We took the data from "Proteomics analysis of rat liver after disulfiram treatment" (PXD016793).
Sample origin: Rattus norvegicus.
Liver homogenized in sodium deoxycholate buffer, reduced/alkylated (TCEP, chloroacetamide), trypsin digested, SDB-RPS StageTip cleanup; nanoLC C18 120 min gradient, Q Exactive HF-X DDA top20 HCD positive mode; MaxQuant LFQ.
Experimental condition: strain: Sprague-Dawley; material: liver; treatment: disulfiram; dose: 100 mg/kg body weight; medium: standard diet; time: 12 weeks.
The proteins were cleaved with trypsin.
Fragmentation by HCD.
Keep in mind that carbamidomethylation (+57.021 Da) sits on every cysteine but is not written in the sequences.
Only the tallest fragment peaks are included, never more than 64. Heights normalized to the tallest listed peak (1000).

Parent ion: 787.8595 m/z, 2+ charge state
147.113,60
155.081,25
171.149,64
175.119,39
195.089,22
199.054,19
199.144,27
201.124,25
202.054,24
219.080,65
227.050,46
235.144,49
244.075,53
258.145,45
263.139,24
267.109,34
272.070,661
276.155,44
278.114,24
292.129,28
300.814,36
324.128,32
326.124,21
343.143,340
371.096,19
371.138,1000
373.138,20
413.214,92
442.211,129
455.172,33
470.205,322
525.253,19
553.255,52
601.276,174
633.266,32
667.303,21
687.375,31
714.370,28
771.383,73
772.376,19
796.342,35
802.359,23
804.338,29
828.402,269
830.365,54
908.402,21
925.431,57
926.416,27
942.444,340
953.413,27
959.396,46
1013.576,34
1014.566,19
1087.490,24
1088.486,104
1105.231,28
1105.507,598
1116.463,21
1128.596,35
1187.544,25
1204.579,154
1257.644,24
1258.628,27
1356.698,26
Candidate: CQ(-nh3)VVYNGGIMGHEK (0.75); or another sequence or form (0.25)
Measured neutral mass: 1573.704 Da
Assignments:
- 147.113: y1
- 276.155: y2
- 413.214: y3
- 601.276: y5
- 771.383: y7
- 828.402: y8
- 942.444: y9
- 1105.507: y10
- 553.255: y10^2
- 1204.579: y11
- 272.070: b2
- 371.138: b3
- 470.205: b4
- 633.266: b5
- 804.338: b7
- 258.145: y2-H2O
- 1088.486: y10-NH3
- 1187.544: y11-NH3
- 244.075: a2
- 343.143: a3
- 442.211: a4
- 171.149: int(VV-CO)
- 195.089: int(GH)
- 199.144: int(VV)
- 235.144: int(VY-CO)
- 263.139: int(VY)
- 267.109: int(HE)
- 278.114: int(YN)
- 324.128: int(GHE)
- 455.172: int(MGHE)